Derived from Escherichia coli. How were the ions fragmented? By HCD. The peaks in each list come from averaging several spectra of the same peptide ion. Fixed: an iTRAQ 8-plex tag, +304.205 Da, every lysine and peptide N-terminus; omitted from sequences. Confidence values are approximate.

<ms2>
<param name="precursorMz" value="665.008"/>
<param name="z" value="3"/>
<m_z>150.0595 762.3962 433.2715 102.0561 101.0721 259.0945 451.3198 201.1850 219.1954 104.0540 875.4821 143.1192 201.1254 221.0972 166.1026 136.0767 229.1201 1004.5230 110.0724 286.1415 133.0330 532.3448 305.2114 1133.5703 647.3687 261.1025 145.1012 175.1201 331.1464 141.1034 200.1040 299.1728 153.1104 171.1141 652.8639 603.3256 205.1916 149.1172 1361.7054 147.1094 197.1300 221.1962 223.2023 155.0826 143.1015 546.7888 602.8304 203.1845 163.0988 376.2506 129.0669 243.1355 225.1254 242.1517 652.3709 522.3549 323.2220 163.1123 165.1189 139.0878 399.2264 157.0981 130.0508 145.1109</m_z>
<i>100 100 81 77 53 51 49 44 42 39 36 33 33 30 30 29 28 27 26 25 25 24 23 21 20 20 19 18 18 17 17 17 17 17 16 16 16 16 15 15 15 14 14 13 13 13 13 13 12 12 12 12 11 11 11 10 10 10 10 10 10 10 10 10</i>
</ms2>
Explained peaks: {"Imm-Q": 101.07, "Imm-E": 102.06, "Imm-M": 104.05, "y1+": 150.06, "y2+": 221.10, "internal DIG": 286.14, "internal GIQ": 299.17, "cleaved tag": 305.21, "y3-H2O+": 331.15, "internal LDIG": 399.23, "b1+": 433.27, "b2+": 532.34, "b3+": 647.37, "b4+": 762.40, "b5+": 875.48, "b6+": 1004.52, "b7+": 1133.57}
Putative peptide: QVDDLEELDIGIQAM
Posterior probability: 0.99
Other contenders: none close
PTMs: only the fixed ones
Elemental formula: C78[13C]7H141N20[15N]O31S
Theoretical neutral mass: 1992.0028 Da
Matched intensity: 44%
Source protein: Regulator of ribonuclease activity A (rraA, P0A8R0)